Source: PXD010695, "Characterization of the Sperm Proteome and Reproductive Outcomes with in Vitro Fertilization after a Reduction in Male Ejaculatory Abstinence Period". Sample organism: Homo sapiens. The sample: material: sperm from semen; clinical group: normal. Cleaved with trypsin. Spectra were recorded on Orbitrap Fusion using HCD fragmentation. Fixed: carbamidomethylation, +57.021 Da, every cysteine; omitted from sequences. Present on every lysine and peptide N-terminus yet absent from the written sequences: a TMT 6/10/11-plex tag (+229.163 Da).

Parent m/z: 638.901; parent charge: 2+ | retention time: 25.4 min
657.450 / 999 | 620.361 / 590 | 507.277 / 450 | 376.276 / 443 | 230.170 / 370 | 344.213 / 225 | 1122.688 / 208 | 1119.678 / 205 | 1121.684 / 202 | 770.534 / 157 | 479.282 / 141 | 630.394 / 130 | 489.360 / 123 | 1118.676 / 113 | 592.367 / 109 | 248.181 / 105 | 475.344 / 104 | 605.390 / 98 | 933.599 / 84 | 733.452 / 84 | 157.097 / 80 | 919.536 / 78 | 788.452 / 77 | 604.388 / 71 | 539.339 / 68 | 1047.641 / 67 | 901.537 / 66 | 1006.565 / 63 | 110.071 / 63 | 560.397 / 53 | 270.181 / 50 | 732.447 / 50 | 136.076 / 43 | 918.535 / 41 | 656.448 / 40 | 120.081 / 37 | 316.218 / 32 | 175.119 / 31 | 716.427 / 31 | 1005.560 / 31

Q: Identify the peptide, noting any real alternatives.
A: NYLPALK
Match probability: 90%

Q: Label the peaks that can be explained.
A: 136.076 imm(Y), 230.170 whole tag, 316.218 a1+, 344.213 b1+, 376.276 y1+, 479.282 a2+, 489.360 y2+, 507.277 b2+, 560.397 y3+, 592.367 a3+, 620.361 b3+, 630.394 parent-NH3++, 657.450 y4+, 770.534 y5+, 788.452 b5+, 901.537 b6+, 933.599 y6+

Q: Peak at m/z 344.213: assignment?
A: The ion b1+ accounts for m/z 344.213: the first residue (N), charge 1+.

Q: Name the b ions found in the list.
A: b1, b2, b3, b5 and b6.

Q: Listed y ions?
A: y1, y2, y3, y4, y5 and y6.

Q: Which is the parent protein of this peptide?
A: Intermembrane lipid transfer protein VPS13A (VPS13A, Q96RL7), residues 2625 to 2631.